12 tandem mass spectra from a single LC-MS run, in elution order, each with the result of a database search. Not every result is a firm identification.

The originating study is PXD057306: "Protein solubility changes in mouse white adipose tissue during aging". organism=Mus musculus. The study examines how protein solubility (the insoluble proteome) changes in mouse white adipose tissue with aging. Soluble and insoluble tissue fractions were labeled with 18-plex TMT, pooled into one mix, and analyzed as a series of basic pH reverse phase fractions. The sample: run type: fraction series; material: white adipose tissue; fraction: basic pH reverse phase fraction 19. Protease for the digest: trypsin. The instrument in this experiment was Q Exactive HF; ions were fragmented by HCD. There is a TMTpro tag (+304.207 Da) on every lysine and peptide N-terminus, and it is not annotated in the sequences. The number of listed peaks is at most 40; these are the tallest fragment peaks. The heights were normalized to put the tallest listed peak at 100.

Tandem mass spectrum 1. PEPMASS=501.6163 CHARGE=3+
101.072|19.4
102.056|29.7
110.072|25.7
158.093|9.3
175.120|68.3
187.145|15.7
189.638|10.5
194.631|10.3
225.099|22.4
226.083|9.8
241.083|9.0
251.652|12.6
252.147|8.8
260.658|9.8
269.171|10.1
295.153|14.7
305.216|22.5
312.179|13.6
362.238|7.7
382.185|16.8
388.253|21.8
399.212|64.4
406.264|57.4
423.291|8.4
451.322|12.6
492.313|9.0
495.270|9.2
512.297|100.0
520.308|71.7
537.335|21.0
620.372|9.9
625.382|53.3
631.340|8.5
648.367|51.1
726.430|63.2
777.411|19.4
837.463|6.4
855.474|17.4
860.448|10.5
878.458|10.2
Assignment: TNQETIISHR
Probability correct: 0.99
Modified residues: only the fixed ones
Explained intensity: 83%
Order not fixed by the main ion series: none
Peaks accounted for:
- imm(Q), 101.07
- imm(E), 102.06
- imm(H), 110.07
- y1-NH3, 158.09
- y1, 175.12
- internal-SH, 225.10
- y2-NH3, 295.15
- tag ion, 305.22
- y2, 312.18
- y3-NH3, 382.19
- y3, 399.21
- b1, 406.26
- a2, 492.31
- y4-NH3, 495.27
- y4, 512.30
- b2, 520.31
- a3, 620.37
- y5, 625.38
- b3-NH3, 631.34
- b3, 648.37
- y6, 726.43
- b4, 777.41
- y7-H2O, 837.46
- y7, 855.47
- b5-H2O, 860.45
- b5, 878.46

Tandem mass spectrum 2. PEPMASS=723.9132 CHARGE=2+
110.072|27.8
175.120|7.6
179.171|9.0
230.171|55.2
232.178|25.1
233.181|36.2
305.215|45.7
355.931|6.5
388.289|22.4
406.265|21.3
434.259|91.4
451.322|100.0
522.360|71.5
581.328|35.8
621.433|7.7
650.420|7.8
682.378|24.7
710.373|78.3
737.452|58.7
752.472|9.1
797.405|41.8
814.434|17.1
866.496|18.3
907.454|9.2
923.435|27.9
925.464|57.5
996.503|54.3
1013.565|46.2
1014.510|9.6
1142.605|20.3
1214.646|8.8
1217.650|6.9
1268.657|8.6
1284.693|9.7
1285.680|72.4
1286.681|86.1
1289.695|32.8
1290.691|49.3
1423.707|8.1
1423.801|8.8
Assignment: EFESQAK
Probability correct: 0.99
Modified residues: only the fixed ones
Explained intensity: 57%
Order not fixed by the main ion series: none
Peaks accounted for:
- tag ion, 305.22
- a1, 406.27
- b1, 434.26
- y1, 451.32
- y2, 522.36
- b2, 581.33
- y3, 650.42
- a3, 682.38
- b3, 710.37
- y4, 737.45
- b4, 797.41
- y5, 866.50
- b5-H2O, 907.45
- b5, 925.46
- b6, 996.50
- y6, 1013.57

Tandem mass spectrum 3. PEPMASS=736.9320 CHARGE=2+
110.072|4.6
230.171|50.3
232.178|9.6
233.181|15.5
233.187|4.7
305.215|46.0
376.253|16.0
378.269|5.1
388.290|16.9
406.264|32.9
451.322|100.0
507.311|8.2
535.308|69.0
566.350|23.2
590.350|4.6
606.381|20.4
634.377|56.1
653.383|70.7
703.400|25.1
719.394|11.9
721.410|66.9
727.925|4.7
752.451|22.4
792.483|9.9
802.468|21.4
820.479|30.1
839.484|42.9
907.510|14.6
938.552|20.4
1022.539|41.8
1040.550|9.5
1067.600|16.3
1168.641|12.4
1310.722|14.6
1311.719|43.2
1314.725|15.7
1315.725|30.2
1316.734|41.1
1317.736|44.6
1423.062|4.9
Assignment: TEVSVSDK
Probability correct: 0.99
Modified residues: only the fixed ones
Explained intensity: 68%
Order not fixed by the main ion series: none
Peaks accounted for:
- tag ion, 305.22
- a1, 378.27
- b1, 406.26
- y1, 451.32
- a2, 507.31
- b2, 535.31
- y2, 566.35
- a3, 606.38
- b3, 634.38
- y3, 653.38
- b4-H2O, 703.40
- b4, 721.41
- p-H2O++, 727.93
- y4, 752.45
- a5, 792.48
- b5-H2O, 802.47
- b5, 820.48
- y5, 839.48
- b6, 907.51
- y6, 938.55
- b7, 1022.54
- y7, 1067.60

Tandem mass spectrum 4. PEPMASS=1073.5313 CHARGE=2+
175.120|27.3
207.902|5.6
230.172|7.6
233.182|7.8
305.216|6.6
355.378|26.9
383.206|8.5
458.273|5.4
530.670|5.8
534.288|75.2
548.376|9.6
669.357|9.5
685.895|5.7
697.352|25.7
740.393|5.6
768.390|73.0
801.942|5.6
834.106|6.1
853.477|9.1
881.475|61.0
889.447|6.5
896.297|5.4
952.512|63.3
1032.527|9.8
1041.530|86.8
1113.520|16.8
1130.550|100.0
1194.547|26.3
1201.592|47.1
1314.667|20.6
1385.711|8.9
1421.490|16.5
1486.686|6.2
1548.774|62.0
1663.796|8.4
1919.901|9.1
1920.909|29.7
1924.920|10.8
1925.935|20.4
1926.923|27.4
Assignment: GGDYALAPGSQSSEM[Oxidation]SLR
Probability correct: 0.90
Modified residues: oxidation on M15
Explained intensity: 75%
Order not fixed by the main ion series: G1-D3, P8-L17
Peaks accounted for:
- y1, 175.12
- tag ion, 305.22
- y4-CH4SO, 458.27
- b3, 534.29
- a4, 669.36
- b4, 697.35
- a5, 740.39
- b5, 768.39
- a6, 853.48
- b6, 881.48
- y8-CH4SO, 889.45
- b7, 952.51
- p-CH4SO++, 1041.53
- y11-CH4SO, 1130.55
- y11, 1194.55
- y12-CH4SO, 1201.59
- y13-CH4SO, 1314.67
- y14-CH4SO, 1385.71
- y15-CH4SO, 1548.77
- y16-CH4SO, 1663.80

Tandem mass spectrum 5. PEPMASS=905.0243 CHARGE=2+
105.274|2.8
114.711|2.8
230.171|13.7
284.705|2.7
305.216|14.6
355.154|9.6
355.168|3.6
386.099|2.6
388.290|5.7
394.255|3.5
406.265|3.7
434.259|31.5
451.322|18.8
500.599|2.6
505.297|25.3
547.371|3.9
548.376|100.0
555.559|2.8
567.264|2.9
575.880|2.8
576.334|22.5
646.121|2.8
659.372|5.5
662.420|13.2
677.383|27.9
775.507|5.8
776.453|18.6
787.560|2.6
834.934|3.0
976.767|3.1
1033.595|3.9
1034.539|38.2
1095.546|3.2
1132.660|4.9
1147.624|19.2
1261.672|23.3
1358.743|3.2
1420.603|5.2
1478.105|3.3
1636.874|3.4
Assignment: EAATVEELNPK
Probability correct: 0.99
Modified residues: only the fixed ones
Explained intensity: 80%
Order not fixed by the main ion series: none
Peaks accounted for:
- tag ion, 305.22
- a1, 406.27
- b1, 434.26
- y1, 451.32
- b2, 505.30
- y2, 548.38
- b3, 576.33
- b4-H2O, 659.37
- y3, 662.42
- b4, 677.38
- y4, 775.51
- b5, 776.45
- y6, 1033.60
- b7, 1034.54
- y7, 1132.66
- b8, 1147.62
- b9, 1261.67

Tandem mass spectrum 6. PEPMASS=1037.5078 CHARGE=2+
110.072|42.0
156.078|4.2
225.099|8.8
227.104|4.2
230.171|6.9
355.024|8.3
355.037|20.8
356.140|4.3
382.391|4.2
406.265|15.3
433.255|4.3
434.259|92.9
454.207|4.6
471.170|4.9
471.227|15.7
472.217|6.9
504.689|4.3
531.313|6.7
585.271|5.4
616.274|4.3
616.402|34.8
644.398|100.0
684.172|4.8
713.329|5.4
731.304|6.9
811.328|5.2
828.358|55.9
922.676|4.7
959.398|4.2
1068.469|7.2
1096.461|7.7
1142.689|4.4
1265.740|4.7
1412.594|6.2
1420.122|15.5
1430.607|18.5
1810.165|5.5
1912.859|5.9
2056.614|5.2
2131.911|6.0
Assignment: EPLPPFENQDMHSASA
Probability correct: 0.90
Modified residues: only the fixed ones
Explained intensity: 66%
Order not fixed by the main ion series: P4-M11, H12-A16
Peaks accounted for:
- imm(H), 110.07
- internal-HS, 225.10
- internal-MHS, 356.14
- a1, 406.27
- b1, 434.26
- y5-H2O, 454.21
- internal-DMHS, 471.17
- internal-PPFE, 471.23
- y5, 472.22
- b2, 531.31
- internal-PPFEN, 585.27
- internal-PFENQ, 616.27
- a3, 616.40
- b3, 644.40
- internal-PPFENQ, 713.33
- internal-PFENQD, 731.30
- y13-H2O, 1412.59
- y13, 1430.61

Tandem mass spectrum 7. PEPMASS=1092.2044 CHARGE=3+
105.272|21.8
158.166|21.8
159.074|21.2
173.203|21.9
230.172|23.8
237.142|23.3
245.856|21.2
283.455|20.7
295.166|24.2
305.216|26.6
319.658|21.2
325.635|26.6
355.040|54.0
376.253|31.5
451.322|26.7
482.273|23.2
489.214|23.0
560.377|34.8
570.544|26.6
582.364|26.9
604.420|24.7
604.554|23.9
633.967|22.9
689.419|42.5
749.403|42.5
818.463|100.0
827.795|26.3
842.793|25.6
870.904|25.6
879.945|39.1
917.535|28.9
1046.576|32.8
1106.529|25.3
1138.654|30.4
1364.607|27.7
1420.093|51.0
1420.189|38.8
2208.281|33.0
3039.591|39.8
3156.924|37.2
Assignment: ALAEEVEVQDGPNDDGEM[Oxidation]FM[Oxidation]RPGK
Probability correct: 0.90
Modified residues: oxidation on M18 and oxidation on M20
Explained intensity: 26%
Order not fixed by the main ion series: L2-A3, V8-G23
Peaks accounted for:
- tag ion, 305.22
- b1, 376.25
- y1, 451.32
- b3, 560.38
- b4, 689.42
- b5, 818.46
- b6, 917.54
- b7, 1046.58

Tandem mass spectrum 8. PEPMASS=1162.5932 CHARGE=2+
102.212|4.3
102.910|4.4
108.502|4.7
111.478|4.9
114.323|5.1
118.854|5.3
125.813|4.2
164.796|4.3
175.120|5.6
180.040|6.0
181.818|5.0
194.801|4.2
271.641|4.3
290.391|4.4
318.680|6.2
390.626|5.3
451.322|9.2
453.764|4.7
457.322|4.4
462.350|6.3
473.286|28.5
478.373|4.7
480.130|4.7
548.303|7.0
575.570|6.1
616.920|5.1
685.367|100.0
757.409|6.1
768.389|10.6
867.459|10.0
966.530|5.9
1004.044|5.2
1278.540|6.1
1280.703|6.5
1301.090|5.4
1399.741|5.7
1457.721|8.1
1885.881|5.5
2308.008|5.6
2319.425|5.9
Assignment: QDYGVVVSGVSEDPDLANR
Probability correct: 0.90
Modified residues: only the fixed ones
Explained intensity: 51%
Order not fixed by the main ion series: Q1-D2, Y3-G4, V7-D13, P14-D15, L16-N18
Peaks accounted for:
- y1, 175.12
- y4, 473.29
- b2, 548.30
- y6, 685.37
- b4, 768.39
- b5, 867.46
- b6, 966.53
- y14, 1457.72

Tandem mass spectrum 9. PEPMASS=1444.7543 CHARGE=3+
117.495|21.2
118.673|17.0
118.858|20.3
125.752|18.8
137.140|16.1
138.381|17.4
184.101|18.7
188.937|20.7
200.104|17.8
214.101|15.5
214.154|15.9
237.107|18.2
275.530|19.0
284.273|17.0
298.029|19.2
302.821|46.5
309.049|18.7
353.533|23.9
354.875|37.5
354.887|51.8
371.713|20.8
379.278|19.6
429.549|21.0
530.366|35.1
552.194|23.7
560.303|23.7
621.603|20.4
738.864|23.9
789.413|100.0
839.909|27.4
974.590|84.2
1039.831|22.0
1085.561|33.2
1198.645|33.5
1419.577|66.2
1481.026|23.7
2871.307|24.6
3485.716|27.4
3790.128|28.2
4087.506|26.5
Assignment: GSPDQPQALPLPEQAQEQAQEQAQEQVQPKPLES
Probability correct: 0.60
Peaks accounted for:
- b5, 789.41
- y6, 974.59
- b8, 1085.56
- b9, 1198.65

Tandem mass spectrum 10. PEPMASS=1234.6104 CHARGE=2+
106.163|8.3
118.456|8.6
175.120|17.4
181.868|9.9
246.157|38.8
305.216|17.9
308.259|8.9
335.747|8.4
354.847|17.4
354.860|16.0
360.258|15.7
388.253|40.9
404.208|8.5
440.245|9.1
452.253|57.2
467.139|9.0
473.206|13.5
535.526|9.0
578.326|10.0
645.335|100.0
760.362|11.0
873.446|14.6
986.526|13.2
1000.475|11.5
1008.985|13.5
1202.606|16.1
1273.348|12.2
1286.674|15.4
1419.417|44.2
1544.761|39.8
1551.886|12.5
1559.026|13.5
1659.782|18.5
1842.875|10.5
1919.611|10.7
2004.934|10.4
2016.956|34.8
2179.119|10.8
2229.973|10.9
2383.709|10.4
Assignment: M[Oxidation]PPYDEETQAIIDAAQEAR
Probability correct: 0.99
Modified residues: oxidation on M1
Explained intensity: 57%
Order not fixed by the main ion series: P2-Y4, T8-A10, A14-E17
Peaks accounted for:
- y1, 175.12
- y2, 246.16
- tag ion, 305.22
- b1, 452.25
- internal-PPYD, 473.21
- y6, 645.34
- y7, 760.36
- y8, 873.45
- y9, 986.53
- y18-NH3++, 1000.48
- y18++, 1008.99
- p-CH4SO++, 1202.61
- y12, 1286.67
- y14, 1544.76
- y15, 1659.78
- y18, 2016.96

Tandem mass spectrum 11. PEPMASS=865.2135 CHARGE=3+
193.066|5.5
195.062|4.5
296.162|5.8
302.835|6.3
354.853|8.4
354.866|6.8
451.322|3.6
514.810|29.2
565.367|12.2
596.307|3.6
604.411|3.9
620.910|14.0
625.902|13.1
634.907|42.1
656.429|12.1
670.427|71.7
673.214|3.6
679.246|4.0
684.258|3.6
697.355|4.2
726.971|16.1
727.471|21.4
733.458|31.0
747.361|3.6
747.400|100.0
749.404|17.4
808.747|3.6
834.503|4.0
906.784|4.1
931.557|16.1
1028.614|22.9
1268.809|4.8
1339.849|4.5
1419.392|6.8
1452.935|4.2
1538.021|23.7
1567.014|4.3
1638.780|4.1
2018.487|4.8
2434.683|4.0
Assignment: RPLLVLGSQALLPPTPANK
Probability correct: 0.99
Modified residues: only the fixed ones
Explained intensity: 54%
Order not fixed by the main ion series: R1-Q9, P16-A17
Peaks accounted for:
- internal-PPT, 296.16
- y1, 451.32
- y7++, 514.81
- y2, 565.37
- b9-H2O++, 625.90
- b9++, 634.91
- b10++, 670.43
- b11++, 726.97
- b11++ M+1, 727.47
- y4, 733.46
- y5, 834.50
- y6, 931.56
- y7, 1028.61
- b9, 1268.81
- b10, 1339.85
- b11, 1452.94

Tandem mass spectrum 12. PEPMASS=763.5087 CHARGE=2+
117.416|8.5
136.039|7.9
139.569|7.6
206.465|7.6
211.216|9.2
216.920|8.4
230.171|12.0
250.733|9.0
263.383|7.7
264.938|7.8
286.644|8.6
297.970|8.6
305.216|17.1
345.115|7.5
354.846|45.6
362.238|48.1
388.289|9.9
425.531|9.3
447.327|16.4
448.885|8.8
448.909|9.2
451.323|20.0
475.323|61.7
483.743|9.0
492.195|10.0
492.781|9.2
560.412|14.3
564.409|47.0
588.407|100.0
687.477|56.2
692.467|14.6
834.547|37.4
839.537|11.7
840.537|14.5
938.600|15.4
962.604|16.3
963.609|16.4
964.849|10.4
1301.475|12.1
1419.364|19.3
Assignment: GILVFQLK
Probability correct: 0.99
Modified residues: only the fixed ones
Explained intensity: 64%
Order not fixed by the main ion series: none
Peaks accounted for:
- tag ion, 305.22
- b1, 362.24
- a2, 447.33
- y1, 451.32
- b2, 475.32
- a3, 560.41
- y2, 564.41
- b3, 588.41
- b4, 687.48
- y3, 692.47
- b5, 834.55
- y4, 839.54
- y5, 938.60
- b6, 962.60
- b6 M+1, 963.61